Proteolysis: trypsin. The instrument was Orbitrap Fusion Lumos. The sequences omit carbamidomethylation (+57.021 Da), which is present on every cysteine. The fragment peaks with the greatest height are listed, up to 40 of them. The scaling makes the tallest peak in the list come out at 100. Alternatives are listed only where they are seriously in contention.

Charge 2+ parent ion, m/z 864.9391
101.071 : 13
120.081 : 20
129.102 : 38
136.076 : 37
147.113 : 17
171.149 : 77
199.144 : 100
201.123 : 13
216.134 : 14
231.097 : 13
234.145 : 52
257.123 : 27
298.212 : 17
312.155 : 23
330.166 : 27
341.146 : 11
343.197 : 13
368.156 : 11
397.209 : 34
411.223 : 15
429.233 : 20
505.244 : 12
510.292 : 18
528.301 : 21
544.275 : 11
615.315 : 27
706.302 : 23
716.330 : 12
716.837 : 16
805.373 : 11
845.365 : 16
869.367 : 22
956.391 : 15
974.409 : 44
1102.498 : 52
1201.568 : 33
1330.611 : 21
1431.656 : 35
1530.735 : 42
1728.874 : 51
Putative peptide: VVVTEVKEDDAFYSK
Posterior probability: 0.99
Mods: none; Molecular formula: C78H121N17O27; Precursor error: +1.1 ppm; Matched intensity: 85%; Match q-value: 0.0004; Observed mass: 1727.864 Da; Residues whose order the peaks leave open: none
Labelled peaks:
101.071 : 13 <unknown>
120.081 : 20 <immonium F>
129.102 : 38 <y(1)-H2O>
136.076 : 37 <immonium Y>
147.113 : 17 <y(1)>
171.149 : 77 <a(2)>
199.144 : 100 <b(2)>
201.123 : 13 <int VT>
216.134 : 14 <y(2)-H2O>
231.097 : 13 <int TE>
234.145 : 52 <y(2)>
257.123 : 27 <unknown>
298.212 : 17 <b(3)>
312.155 : 23 <int VTE-H2O>
330.166 : 27 <int VTE>
341.146 : 11 <unknown>
343.197 : 13 <unknown>
368.156 : 11 <unknown>
397.209 : 34 <y(3)>
411.223 : 15 <unknown>
429.233 : 20 <int VVTE>
505.244 : 12 <unknown>
510.292 : 18 <b(5)-H2O>
528.301 : 21 <b(5)>
544.275 : 11 <y(4)>
615.315 : 27 <y(5)>
706.302 : 23 <unknown>
716.330 : 12 <y(12)++>
716.837 : 16 <y(12)++ M+1>
805.373 : 11 <unknown>
845.365 : 16 <y(7)>
869.367 : 22 <unknown>
956.391 : 15 <y(8)-H2O>
974.409 : 44 <y(8)>
1102.498 : 52 <y(9)>
1201.568 : 33 <y(10)>
1330.611 : 21 <y(11)>
1431.656 : 35 <y(12)>
1530.735 : 42 <y(13)>
1728.874 : 51 <prec>